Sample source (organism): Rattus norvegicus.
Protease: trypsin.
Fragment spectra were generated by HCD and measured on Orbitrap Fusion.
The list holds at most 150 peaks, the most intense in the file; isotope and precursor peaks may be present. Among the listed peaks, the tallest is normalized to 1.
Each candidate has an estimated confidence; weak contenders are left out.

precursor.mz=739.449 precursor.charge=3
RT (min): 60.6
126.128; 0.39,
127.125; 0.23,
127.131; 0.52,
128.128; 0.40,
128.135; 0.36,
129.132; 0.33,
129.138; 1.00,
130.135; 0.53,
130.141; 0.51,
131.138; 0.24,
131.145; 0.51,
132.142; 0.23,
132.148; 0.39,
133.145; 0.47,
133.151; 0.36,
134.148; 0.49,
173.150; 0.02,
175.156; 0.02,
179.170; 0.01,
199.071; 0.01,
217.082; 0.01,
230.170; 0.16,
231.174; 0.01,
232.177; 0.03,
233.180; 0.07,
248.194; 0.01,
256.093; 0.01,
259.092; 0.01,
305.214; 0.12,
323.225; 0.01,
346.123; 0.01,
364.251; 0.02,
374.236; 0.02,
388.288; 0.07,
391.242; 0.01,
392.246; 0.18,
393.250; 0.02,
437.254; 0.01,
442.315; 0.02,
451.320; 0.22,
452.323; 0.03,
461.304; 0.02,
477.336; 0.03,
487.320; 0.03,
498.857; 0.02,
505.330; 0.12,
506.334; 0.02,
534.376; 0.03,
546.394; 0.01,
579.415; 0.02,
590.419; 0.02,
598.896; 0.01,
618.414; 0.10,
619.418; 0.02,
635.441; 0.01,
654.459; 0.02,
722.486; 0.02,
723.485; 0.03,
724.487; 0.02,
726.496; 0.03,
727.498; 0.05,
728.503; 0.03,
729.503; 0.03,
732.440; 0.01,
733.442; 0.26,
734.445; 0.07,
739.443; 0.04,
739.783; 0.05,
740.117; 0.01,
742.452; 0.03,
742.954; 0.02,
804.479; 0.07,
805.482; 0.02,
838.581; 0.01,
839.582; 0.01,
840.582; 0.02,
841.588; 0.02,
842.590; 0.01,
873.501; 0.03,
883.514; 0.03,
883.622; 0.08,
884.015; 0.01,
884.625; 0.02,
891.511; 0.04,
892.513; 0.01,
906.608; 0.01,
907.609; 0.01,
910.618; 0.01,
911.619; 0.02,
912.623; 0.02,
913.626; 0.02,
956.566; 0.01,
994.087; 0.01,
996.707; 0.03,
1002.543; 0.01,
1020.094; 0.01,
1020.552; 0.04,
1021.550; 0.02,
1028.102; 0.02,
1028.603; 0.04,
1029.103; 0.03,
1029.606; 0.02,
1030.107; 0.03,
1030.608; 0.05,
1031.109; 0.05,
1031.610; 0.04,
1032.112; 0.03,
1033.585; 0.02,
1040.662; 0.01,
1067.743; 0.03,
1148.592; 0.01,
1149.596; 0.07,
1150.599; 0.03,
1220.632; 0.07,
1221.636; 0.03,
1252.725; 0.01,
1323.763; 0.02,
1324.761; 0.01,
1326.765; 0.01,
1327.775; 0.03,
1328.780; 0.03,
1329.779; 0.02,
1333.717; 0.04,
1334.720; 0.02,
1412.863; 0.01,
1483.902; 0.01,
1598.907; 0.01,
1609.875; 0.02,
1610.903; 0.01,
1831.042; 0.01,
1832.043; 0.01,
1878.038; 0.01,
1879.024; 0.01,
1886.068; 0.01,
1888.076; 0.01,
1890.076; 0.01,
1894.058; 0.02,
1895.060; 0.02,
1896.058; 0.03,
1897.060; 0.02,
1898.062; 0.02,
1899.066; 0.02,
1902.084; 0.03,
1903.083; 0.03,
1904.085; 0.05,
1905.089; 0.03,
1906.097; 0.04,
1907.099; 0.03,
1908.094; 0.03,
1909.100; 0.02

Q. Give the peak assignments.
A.
y(1) +K[TMTpro] 451.320
y(2) +K[TMTpro] 883.622
y(2)++ 442.315
y(3) +I 996.707
y(3)++ 498.857
y(4) +A 1067.743
y(4)++ 534.376
y(5)++ +E 598.896
y(7) +SE 1412.863
y(8) +A 1483.902
y(8)++ 742.452
b(1) +[TMTpro]-S 392.246
b(2) +L 505.330
b(3) +L 618.414
b(4) +D 733.442
b(5) +A 804.479
b(6) +S 891.511
b(7) +E 1020.552
b(8) +E 1149.596
b(9) +A 1220.632
b(10) +I 1333.717
b(11)++ +K[TMTpro] 883.514
b(2)-H2O 487.320
b(6)-H2O 873.501
b(7)-H2O 1002.543
a(1) 364.251
a(2) 477.336
a(3) 590.419
precursor+++ 739.443
int SE-H2O 199.071
int SE 217.082
int EE 259.092
int SEE 346.123
int IK[TMTpro] 546.394
intact tag 305.214
reporter 126.128
reporter 127.125
reporter 127.131
reporter 128.128
reporter 128.135
reporter 129.132
reporter 129.138
reporter 130.135
reporter 130.141
reporter 131.138
reporter 131.145
reporter 132.142
reporter 132.148
reporter 133.145
reporter 133.151
reporter 134.148
b(1) isotope 393.250
y(1) isotope 452.323
b(2) isotope 506.334
b(3) isotope 619.418
b(4) isotope 734.445
precursor+++ isotope 739.783
precursor+++ 2nd isotope 740.117
y(8)++ isotope 742.954
b(5) isotope 805.482
b(11)++ isotope 884.015
y(2) isotope 884.625
b(6) isotope 892.513
b(7) isotope 1021.550
b(8) isotope 1150.599
b(9) isotope 1221.636
b(10) isotope 1334.720

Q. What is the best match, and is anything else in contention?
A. [TMTpro]-SLLDASEEAIK[TMTpro]K[TMTpro] [very strong]

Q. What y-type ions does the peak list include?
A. y1, y2, y3, y4, y5, y7 and y8.

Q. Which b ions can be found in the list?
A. b1, b2, b3, b4, b5, b6, b7, b8, b9, b10 and b11.

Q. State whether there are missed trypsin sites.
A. Count: 1. Location: after K11.

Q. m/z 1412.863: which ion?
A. At m/z 1412.863: y(7), corresponding to the last 7 residues (SEEAIKK), charge 1+.